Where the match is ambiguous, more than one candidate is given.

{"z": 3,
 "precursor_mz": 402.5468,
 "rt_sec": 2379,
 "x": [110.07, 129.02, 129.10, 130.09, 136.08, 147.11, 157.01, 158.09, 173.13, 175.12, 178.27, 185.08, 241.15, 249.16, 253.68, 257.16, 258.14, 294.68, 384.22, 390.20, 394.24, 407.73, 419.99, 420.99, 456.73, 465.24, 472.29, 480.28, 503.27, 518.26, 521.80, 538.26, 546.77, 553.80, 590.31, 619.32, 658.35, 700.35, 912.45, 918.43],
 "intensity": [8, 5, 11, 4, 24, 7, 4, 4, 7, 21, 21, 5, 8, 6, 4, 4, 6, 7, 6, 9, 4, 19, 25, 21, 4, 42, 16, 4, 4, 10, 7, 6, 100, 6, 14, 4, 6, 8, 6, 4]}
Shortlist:
* IYDRE[Carbamidomethyl]PTVR (0.90)
PTMs: carbamidomethylation on E5
Formula: C52H84N16O17
Calculated mass: 1204.6200 Da
Mass error: -1.2 ppm
Intensity explained: 54%
Backbone bonds with an ion: 6 of 8
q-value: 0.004
Protein match: Condensin complex subunit 3 (YCG1, Q06680)
Location: 167-175
Taxon: Saccharomyces cerevisiae
Observed mass: 1204.619 Da
Order not shown by the fragments: P6-V8
Assignments: 136.08: Imm-Y, 158.09: y_1-NH3, 175.12: y_1, 249.16: a_2, 257.16: y_2-NH3, 407.73: y_6^2, 456.73: y_7-NH3^2, 465.24: y_7^2, 472.29: y_4, 538.26: y_8-NH3^2, 546.77: y_8^2, 658.35: y_5, 912.45: y_7-NH3

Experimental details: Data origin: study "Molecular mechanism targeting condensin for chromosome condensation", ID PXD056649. This one is from Saccharomyces cerevisiae. Recorded for this sample: material: recombinant Sgo1 (350-590) with Ycg1 (6-932, delta 499-555)-Brn1 (384-529); treatment: BS3 crosslinking; extract: gel band, trypsin digest. Digestion protease: trypsin. Measured on Orbitrap Fusion Lumos.